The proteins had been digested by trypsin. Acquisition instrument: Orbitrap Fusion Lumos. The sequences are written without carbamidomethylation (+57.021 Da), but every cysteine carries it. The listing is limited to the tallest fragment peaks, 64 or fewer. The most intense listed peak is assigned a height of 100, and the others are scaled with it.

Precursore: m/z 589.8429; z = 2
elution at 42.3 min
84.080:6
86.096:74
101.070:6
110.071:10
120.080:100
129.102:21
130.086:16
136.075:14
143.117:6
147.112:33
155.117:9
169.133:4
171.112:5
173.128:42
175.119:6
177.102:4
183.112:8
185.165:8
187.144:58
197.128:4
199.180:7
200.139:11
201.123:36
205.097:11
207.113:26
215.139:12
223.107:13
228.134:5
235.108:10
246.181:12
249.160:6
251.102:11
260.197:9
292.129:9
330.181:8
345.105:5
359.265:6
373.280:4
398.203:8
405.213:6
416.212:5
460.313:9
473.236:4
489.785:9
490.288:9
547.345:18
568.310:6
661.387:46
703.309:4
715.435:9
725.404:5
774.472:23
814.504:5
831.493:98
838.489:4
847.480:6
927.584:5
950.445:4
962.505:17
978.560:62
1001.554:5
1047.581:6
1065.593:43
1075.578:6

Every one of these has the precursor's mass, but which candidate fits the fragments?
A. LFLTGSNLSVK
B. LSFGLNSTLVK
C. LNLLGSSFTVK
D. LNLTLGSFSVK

The peptide is LSFGLNSTLVK (B). Matched b and y ions by option: 3 for A, 13 for B, 4 for C and 4 for D.

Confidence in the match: very high, 99%
Peaks accounted for:
- imm(F), 120.080
- y8, 831.493
- imm(L/I), 86.096
- y9, 978.560
- internal-TL-CO, 187.144
- y6, 661.387
- y10, 1065.593
- a2, 173.128
- b2, 201.123
- y1, 147.112
- internal-SF-CO, 207.113
- y7, 774.472
- y1-H2O, 129.102
- y5, 547.345
- y1-NH3, 130.086
- y2, 246.181
- internal-TL, 215.139
- internal-LN-CO, 200.139
- internal-FG, 205.097
- internal-SF, 235.108
- y9²⁺ isotope, 490.288
- y9²⁺, 489.785
- internal-SFG, 292.129
- y4, 460.313
- b2-H2O, 183.112
- b3-H2O, 330.181
- y10-H2O, 1047.581
- internal-GL-CO, 143.117
- y3, 359.265
- b4, 405.213
- imm(K-NH3), 84.080
- internal-LN, 228.134
- internal-GL, 171.112
- internal-LNST, 416.212
- internal-FG-CO, 177.102
- internal-TL-H2O, 197.128